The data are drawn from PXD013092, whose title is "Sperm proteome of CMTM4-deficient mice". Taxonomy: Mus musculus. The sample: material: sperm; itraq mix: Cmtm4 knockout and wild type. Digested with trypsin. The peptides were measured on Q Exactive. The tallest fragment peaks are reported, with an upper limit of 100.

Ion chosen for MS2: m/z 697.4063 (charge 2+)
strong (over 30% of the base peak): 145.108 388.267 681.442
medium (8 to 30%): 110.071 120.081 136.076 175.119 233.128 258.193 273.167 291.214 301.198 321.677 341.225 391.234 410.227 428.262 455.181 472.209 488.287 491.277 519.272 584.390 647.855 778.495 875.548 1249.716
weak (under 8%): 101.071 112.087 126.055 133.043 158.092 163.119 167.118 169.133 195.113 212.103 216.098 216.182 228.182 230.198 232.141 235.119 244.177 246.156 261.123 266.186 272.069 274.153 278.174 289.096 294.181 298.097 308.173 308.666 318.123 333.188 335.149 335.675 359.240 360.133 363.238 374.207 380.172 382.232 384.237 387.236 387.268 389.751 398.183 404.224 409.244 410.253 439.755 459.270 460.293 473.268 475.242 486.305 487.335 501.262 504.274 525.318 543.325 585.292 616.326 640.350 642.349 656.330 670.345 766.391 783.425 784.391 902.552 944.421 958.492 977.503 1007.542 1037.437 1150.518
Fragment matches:
291.214 → y1 +K[+144.1021]
388.267 → y2 +P
487.335 → y3 +V
584.390 → y4 +P
681.442 → y5 +P
341.225 → y5^2
778.495 → y6 +P
389.751 → y6^2
875.548 → y7 +P
258.193 → b1 +[+144.1021]-I
359.240 → b2 +T
519.272 → b3 +C[+57.0215]
616.326 → b4 +P
501.262 → b3-18
230.198 → a1
491.277 → a3
294.181 → internal PPV
391.234 → internal PPPV
488.287 → internal PPPPV
133.043 → imm. C(cam)
145.108 → tag ion
Best candidate: [+144.1021]-ITC[+57.0215]PPPPVPK[+144.1021] (99%)
Modified residues: an iTRAQ 4-plex tag on the N-terminus, carbamidomethylation on C3 and an iTRAQ 4-plex tag on K10
Molecular formula: C59[13C]6H108N14[15N]2O15S
Precursor error: -4.5 ppm
Cleavages seen: 9 of 9
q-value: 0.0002